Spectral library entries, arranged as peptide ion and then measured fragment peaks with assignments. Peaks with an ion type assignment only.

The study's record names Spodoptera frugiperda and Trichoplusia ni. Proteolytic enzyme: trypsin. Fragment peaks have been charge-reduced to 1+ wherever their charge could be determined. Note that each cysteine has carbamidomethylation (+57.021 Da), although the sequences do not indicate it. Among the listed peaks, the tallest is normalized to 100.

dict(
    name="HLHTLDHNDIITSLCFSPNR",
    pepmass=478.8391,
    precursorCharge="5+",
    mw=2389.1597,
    productMz=np.array([110.072, 120.081, 133.043, 175.119, 187.144, 193.611, 199.181, 212.103, 215.139, 223.155, 227.175, 237.125, 251.151, 272.135, 289.162, 369.190, 386.214, 473.247, 620.315, 717.363, 780.345, 854.429, 1065.485, 1083.497, 1168.586, 1178.567, 1196.581, 1281.671, 1309.664, 1392.704, 1410.715, 1479.737]),
    I=np.array([9.5, 48.5, 32.1, 13.1, 9.6, 5.8, 4.8, 2.8, 17.3, 7.3, 4.2, 3.6, 17.6, 3.9, 3.7, 11.1, 34.2, 24.4, 25.5, 4.5, 8.5, 3.4, 16.0, 100.0, 27.2, 6.2, 52.2, 2.8, 13.0, 19.0, 4.0, 5.7]),
    ion=["imm H", "imm F", "imm C(cam)", "y1", "int. TL-CO", "y3²⁺", "int. II-CO", "int. PN", "int. TL", "a2", "int. II", "y4²⁺", "b2", "y2-NH3", "y2", "y3-NH3", "y3", "y4", "y5", "b6", "y6", "b7", "b9-H2O", "b9", "a10", "b10-H2O", "b10", "a11", "b11", "b12-H2O", "b12", "b13-H2O"]
)
Posterior probability: 99%

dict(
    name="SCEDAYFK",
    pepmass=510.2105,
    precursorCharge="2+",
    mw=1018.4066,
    productMz=np.array([120.081, 129.102, 130.086, 133.043, 136.076, 147.113, 220.075, 235.105, 245.077, 248.070, 276.173, 290.080, 294.181, 298.103, 316.114, 350.135, 405.107, 457.244, 479.177, 528.282, 643.308, 754.334, 772.349]),
    I=np.array([61.2, 94.0, 48.0, 22.7, 100.0, 80.4, 21.3, 10.6, 16.2, 34.8, 11.7, 7.7, 97.1, 13.3, 47.0, 16.4, 9.7, 25.2, 9.6, 33.8, 32.8, 15.4, 43.2]),
    ion=["imm F", "y1-H2O", "y1-NH3", "imm C(cam)", "imm Y", "y1", "a2", "int. AY", "int. ED", "b2", "y2-H2O", "int. CE", "y2", "int. EDA-H2O", "int. EDA", "int. DAY", "int. CED", "y3", "int. EDAY", "y4", "y5", "y6-H2O", "y6"]
)
Posterior probability: 99%

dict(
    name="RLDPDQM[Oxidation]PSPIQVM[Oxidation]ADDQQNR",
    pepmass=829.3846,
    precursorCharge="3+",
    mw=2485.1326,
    productMz=np.array([157.097, 167.081, 175.119, 183.149, 185.092, 200.140, 211.144, 213.087, 228.135, 245.096, 270.192, 289.162, 339.203, 341.147, 385.220, 417.220, 427.697, 528.252, 545.279, 597.299, 660.307, 725.358, 775.332, 808.395, 846.370, 855.366, 872.393, 929.407, 992.480, 993.402, 1028.476, 1038.468, 1056.478, 1092.475, 1135.520, 1153.531, 1156.536, 1220.533, 1238.624, 1266.614, 1330.669, 1366.672, 1394.669, 1430.671]),
    I=np.array([18.9, 8.7, 14.0, 53.9, 12.5, 6.8, 26.1, 5.1, 5.8, 5.1, 4.4, 10.1, 33.0, 4.4, 74.5, 7.7, 4.9, 6.3, 38.9, 36.6, 32.2, 57.3, 28.6, 21.9, 49.7, 5.4, 100.0, 43.2, 17.0, 35.6, 47.3, 21.9, 53.4, 27.5, 4.8, 6.6, 21.5, 17.3, 8.2, 19.0, 5.2, 26.7, 4.5, 22.0]),
    ion=["int. PS-CO", "int. PS-H2O", "y1", "int. PI-CO", "int. PS", "int. QV-CO", "int. PI", "int. DP", "int. QV", "int. M[Oxidation]P", "b2", "y2", "int. PIQ", "int. PDQ", "b3", "y3", "b7-H2O²⁺", "y4-NH3", "y4", "b5", "y5", "b6", "y6", "b7-CH4SO", "y7", "b7-NH3", "b7", "y8-CH4SO", "b9-CH4SO", "y8", "a9", "b9-H2O", "b9", "y9", "b10-H2O", "b10", "y10-CH4SO", "y10", "a11", "b11", "b12-CH4SO", "a12", "b12", "y12"]
)
Posterior probability: 99%